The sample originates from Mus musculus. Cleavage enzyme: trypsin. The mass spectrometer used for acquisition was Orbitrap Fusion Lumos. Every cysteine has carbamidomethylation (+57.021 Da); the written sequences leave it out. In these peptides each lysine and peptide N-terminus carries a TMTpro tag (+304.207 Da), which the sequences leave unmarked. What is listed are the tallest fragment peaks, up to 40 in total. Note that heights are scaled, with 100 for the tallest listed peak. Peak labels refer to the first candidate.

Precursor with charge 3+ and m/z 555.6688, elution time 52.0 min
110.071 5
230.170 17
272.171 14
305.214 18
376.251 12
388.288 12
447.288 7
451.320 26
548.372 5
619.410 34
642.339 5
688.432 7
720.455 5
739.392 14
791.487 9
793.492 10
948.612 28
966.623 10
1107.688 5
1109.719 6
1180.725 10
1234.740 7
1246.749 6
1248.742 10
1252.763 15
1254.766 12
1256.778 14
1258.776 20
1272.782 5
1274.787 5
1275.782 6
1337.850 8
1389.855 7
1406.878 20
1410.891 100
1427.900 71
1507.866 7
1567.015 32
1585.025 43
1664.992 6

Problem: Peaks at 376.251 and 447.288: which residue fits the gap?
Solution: The gap amounts to 71.037; the matching residue is alanine (A) at residue mass 71.037.

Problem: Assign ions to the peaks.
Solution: 451.320 (y1), 619.410 (y3), 376.251 (b1), 447.288 (b2), 688.432 (y4-H3PO4), 948.612 (b4-H3PO4), 1664.992 (p), 305.214 (whole tag)

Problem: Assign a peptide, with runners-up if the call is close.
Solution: AAKS[+79.9663]PAK
Match confidence: firm, 99%

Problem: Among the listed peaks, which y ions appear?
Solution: y1 and y3.

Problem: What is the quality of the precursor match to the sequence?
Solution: Calc. m/z 555.6687, error +0.1 ppm.